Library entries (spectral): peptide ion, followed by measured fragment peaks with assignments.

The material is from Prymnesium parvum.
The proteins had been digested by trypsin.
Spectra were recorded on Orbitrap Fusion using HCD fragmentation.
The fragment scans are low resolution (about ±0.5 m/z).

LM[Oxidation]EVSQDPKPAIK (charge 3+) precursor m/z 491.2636
```text
129.18, 999 <y1-18>
130.14, 392
136.13, 83
143.11, 162
147.13, 482 <y1>
148.09, 72
157.15, 363
158.14, 105
169.19, 244
175.14, 189
176.08, 113
180.11, 633
183.23, 123
185.13, 256
197.13, 184
201.10, 298
214.16, 72
215.07, 83
216.10, 76
221.15, 87
226.20, 268
229.07, 97
231.17, 144
240.14, 237
241.09, 105
242.23, 86
243.18, 72
244.11, 91
249.15, 153
258.09, 129
260.12, 122 <y2>
261.10, 199 <b2>
274.25, 72
277.12, 123
282.18, 94
314.14, 71 <y3-17>
317.30, 146
327.27, 325 <y6^2>
331.14, 138 <y3>
339.11, 93
345.26, 118
371.31, 85
372.26, 182
376.16, 117
390.21, 127 <b3>
428.35, 527 <y4>
429.15, 86 <y4 iso1>
430.13, 78
460.24, 130
461.22, 81
473.33, 133
478.22, 113
507.39, 103
556.32, 79 <y5>
561.17, 74
625.23, 143
646.39, 103
647.45, 88
653.46, 348 <y6>
660.31, 115
724.45, 112
734.40, 146
768.44, 77 <y7>
983.59, 92 <y9>
```
Confidence: near certain

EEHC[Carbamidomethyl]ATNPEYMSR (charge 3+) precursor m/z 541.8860
```text
129.10, 69
133.11, 52
136.07, 107 <Imm-Y>
147.18, 62
158.05, 49
175.13, 148 <y1>
199.18, 241
209.14, 125
219.09, 44
227.15, 319
237.15, 127
242.16, 53
245.16, 47 <y2-17>
262.16, 101 <y2>
267.04, 69
295.12, 45
298.15, 52
318.12, 42
324.15, 44
346.63, 71
355.68, 50
371.28, 57
376.24, 43 <y3-17>
378.13, 90 <b3-18>
382.71, 111 <y6-18^2>
390.06, 79
391.68, 327 <y6^2>
393.24, 254 <y3>
395.25, 50
396.21, 137 <b3>
404.14, 50
422.72, 41
431.73, 43
452.16, 59
510.31, 50
528.23, 51 <a4>
536.20, 57
538.25, 108 <y4-18 or b4-18>
539.22, 66
556.24, 999 <y4 or b4>
556.85, 53
581.24, 59
584.20, 43
599.26, 44 <a5>
609.17, 106 <b5-18>
627.22, 107 <b5>
667.28, 244 <y5-18>
685.33, 390 <y5>
692.26, 83
710.18, 115
710.49, 70
728.22, 115 <b6>
746.38, 134
779.18, 41
782.38, 464 <y6>
797.17, 56
807.43, 79
824.26, 79
825.37, 43
842.35, 279 <b7>
843.33, 47 <b7 iso1>
845.51, 134
846.40, 65
945.46, 48
```
Confidence: near certain

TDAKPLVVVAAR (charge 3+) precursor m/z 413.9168
```text
112.01, 195
115.09, 499
120.11, 839
127.06, 291
129.11, 999
130.12, 387
136.11, 295
143.17, 267
147.13, 478
155.08, 233
157.08, 565
158.13, 440
159.13, 226
169.14, 316
171.12, 276
175.21, 967 <y1>
183.19, 344
185.15, 326
187.15, 182
197.10, 438
199.14, 233 <b2-18>
201.10, 262
211.17, 405
214.14, 171
215.14, 162
217.15, 309 <b2>
226.16, 193
229.14, 247 <y2-17>
243.21, 160
246.13, 376 <y2>
257.23, 181 <b5^2>
284.11, 193
310.28, 195
317.25, 305 <y3>
321.68, 225
333.23, 159
342.70, 569
343.21, 559
369.16, 172
397.18, 187
401.23, 201
416.32, 703 <y4>
454.16, 150
456.18, 157
466.29, 295
486.32, 260
502.29, 246
503.36, 186
513.27, 616 <b5>
514.28, 387
515.21, 399
530.44, 273
545.31, 241
563.41, 170
585.21, 390
587.35, 821
613.38, 235
614.34, 266 <y6>
626.54, 147 <b6>
642.30, 595
684.39, 564
713.39, 195
725.48, 216 <b7>
824.55, 222 <y8 or b8>
```
Confidence: near certain

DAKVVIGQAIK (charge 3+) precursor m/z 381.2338
```text
129.19, 567 <y1-18>
130.18, 216
141.11, 57
147.16, 352 <y1>
152.13, 55
157.15, 134
158.10, 57
168.06, 41
169.09, 258 <b2-18>
174.15, 57
175.12, 34
183.14, 44
185.17, 129
186.12, 999
196.18, 50
197.19, 241
198.11, 54
199.20, 44
200.18, 109
201.16, 70
212.18, 43
214.17, 77
218.17, 574
229.06, 57
240.08, 41
242.19, 46
254.23, 89
255.15, 274
257.18, 83 <b5^2>
265.30, 41
282.21, 56
283.18, 264
284.13, 144
285.16, 345
286.11, 138
299.19, 365
301.21, 517
311.16, 63
313.21, 40
325.20, 58
331.24, 325 <y3>
342.24, 80 <b7^2>
351.17, 36
353.19, 76
368.25, 58
369.24, 124
370.23, 151
386.25, 376
396.22, 207 <b4-18>
397.21, 53
398.28, 58
399.24, 51
414.23, 868 <b4 or y8^2>
424.28, 35
441.30, 70
442.25, 99 <y4-17 or b9^2>
459.34, 53 <y4>
481.32, 69
482.34, 78
499.32, 536
509.28, 76
516.31, 811 <y5>
527.31, 506
615.37, 287
```
Confidence: very likely

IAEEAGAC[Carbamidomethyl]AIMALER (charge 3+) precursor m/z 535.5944
```text
129.16, 115
133.09, 297
147.14, 49
157.16, 219 <a2 or y1-18>
169.22, 87
173.11, 70
175.18, 345 <y1>
185.13, 204 <b2>
187.09, 55
198.11, 53
201.05, 129
203.02, 44
204.18, 84
215.11, 52
217.13, 71
232.08, 49
241.03, 60
258.10, 56
269.05, 68
270.24, 43
271.25, 43
281.09, 56
283.10, 45
287.11, 42 <y2-17>
304.12, 88 <y2>
310.12, 46 <y5^2>
330.09, 81
345.19, 83
369.22, 59
399.16, 63
400.29, 68
401.23, 56
415.10, 58
417.22, 282 <y3>
440.14, 47
458.21, 64
471.27, 47 <y4-17>
473.15, 92
488.21, 602 <y4>
488.66, 48
489.17, 101
514.18, 58 <b5>
516.43, 44
529.18, 79
544.29, 51
571.23, 104 <b6>
583.27, 51
585.30, 60
602.18, 50
602.50, 50
618.89, 75
619.34, 999 <y5>
619.99, 57
620.31, 190
642.22, 132 <b7>
711.35, 91
732.50, 332 <y6>
733.47, 109 <y6 iso1>
760.33, 52
802.51, 69
803.41, 291 <y7>
804.49, 73 <y7 iso1>
873.47, 115 <b9>
963.52, 46 <y8>
```
Confidence: near certain

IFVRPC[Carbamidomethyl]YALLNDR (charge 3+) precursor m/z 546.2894
```text
130.11, 63
136.17, 346 <Imm-Y>
143.10, 64
147.03, 98
157.08, 126 <y1-18>
158.35, 68
159.14, 159
169.18, 72
173.12, 217
175.11, 549 <y1>
176.21, 99
182.99, 67
185.18, 94
199.10, 68
201.17, 100
217.10, 57
219.07, 62
230.15, 99
233.17, 571 <a2>
234.14, 117
237.08, 155
239.21, 175
256.24, 84
258.09, 79
261.11, 107 <b2>
273.18, 75 <y2-17>
290.16, 58 <y2>
370.14, 64
387.16, 80
403.18, 82
404.22, 146 <y3>
405.15, 71
517.17, 196 <y4>
517.51, 119
518.04, 65
518.39, 88
529.76, 61
630.43, 394 <y5>
631.18, 199
631.52, 158
632.37, 75
639.29, 89 <y10^2>
639.79, 78
660.26, 64
688.87, 103 <y11^2>
689.36, 999
689.93, 355
701.34, 117 <y6>
702.45, 79
762.37, 147 <y12^2>
762.92, 806
763.41, 357
773.63, 101 <b6>
775.50, 60
892.38, 69
895.44, 59
908.43, 81
909.48, 87
979.47, 68
1007.52, 69 <b8>
1008.64, 97
1121.36, 62
1121.67, 99 <y9>
1122.42, 121
```
Confidence: near certain